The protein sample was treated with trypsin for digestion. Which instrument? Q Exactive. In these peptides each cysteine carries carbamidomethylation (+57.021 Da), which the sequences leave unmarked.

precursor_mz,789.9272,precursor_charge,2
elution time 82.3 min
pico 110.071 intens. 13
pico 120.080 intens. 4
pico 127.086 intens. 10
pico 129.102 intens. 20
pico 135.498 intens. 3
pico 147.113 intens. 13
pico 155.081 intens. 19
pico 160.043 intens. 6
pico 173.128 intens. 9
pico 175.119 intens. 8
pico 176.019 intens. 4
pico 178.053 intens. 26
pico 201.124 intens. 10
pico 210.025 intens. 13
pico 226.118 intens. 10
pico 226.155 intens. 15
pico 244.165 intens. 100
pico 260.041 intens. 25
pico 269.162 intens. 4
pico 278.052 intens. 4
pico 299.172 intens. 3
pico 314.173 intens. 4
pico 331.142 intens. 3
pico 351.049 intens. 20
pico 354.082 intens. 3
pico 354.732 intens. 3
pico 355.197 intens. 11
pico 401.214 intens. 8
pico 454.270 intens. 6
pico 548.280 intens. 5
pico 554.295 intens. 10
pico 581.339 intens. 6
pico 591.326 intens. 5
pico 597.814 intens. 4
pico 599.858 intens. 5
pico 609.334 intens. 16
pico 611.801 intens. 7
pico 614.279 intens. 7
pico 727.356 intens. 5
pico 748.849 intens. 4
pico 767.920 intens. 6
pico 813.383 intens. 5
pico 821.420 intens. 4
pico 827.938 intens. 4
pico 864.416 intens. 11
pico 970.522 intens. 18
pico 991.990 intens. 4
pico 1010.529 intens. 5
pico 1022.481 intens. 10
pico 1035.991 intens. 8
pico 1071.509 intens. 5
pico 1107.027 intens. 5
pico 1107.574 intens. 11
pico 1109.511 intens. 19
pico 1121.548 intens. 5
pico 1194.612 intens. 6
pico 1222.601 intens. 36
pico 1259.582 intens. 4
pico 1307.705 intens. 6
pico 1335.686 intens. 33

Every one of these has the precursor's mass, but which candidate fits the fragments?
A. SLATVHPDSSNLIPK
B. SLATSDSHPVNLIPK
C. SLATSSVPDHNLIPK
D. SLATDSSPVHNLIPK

A, namely SLATVHPDSSNLIPK.

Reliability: 99%
Annotation: y1+ at 147.113; y2+ at 244.165; y9+ at 970.522; y10+ at 1107.574; y10++ at 554.295; y12+ at 1307.705; b2+ at 201.124; b6+ at 609.334; b8+ at 821.420; b11+ at 1109.511; b12+ at 1222.601; b12++ at 611.801; b13+ at 1335.686; y1-H2O+ at 129.102; y2-H2O+ at 226.155; b4-H2O+ at 355.197; b5-H2O+ at 454.270; b6-H2O+ at 591.326; a2+ at 173.128; a6+ at 581.339; a12+ at 1194.612; int PDSSNL at 614.279; imm H at 110.071